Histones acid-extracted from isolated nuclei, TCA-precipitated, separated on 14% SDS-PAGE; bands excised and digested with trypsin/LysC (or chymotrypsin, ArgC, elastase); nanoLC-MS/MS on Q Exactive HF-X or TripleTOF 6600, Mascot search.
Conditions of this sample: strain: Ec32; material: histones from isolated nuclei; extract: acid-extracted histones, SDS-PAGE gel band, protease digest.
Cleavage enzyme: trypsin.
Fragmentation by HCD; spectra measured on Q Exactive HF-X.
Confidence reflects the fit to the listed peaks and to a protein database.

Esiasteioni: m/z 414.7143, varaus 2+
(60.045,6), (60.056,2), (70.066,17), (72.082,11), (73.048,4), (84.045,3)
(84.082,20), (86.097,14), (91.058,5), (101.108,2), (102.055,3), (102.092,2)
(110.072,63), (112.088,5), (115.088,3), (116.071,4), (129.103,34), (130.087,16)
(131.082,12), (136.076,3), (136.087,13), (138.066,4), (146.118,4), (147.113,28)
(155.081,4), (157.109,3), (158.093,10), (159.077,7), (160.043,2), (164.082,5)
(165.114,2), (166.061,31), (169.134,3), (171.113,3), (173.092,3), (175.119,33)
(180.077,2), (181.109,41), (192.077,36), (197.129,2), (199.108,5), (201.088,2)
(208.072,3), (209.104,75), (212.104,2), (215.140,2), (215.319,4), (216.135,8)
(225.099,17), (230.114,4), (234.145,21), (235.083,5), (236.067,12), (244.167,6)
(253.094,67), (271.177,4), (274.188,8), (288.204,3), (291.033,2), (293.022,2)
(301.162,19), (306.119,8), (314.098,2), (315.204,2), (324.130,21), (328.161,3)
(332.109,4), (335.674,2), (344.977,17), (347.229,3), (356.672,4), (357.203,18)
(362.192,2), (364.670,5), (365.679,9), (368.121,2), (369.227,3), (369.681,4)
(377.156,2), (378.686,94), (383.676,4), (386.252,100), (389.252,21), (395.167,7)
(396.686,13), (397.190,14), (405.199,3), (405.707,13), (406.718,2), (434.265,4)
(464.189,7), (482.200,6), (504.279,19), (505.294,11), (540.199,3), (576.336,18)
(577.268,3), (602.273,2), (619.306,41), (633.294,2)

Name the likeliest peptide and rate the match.
DHAASLSK
Probability correct: 99%
Other candidates: none found

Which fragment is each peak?
- b_2+, 253.094
- Imm-H, 110.072
- y_1-H2O+, 129.103
- y_1+, 147.113
- b_3+, 324.130
- y_2+, 234.145
- Imm-K-NH3, 84.082
- y_7++, 357.203
- y_6+, 576.336
- a_2+, 225.099
- y_1-NH3+, 130.087
- Imm-L/I, 86.097
- prec-H2O++, 405.707
- y_5+, 505.294
- y_2-H2O+, 216.135
- b_3-H2O+, 306.119
- b_5-H2O+, 464.189
- b_4+, 395.167
- b_5+, 482.200
- Imm-S, 60.045
- b_2-H2O+, 235.083
- internal-AAS, 230.114
- y_4+, 434.265
- y_3+, 347.229
- internal-AAS-H2O, 212.104
- b_4-H2O+, 377.156
- Imm-K, 101.108

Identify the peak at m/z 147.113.
The peak at m/z 147.113 is y_1+: the last residue (K), charge 1+.

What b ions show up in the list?
b2, b3, b4 and b5.

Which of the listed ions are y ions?
y1, y2, y3, y4, y5, y6 and y7.

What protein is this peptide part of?
transketolase (Esi_0002_0327, D7FQF5), residues 361 to 368.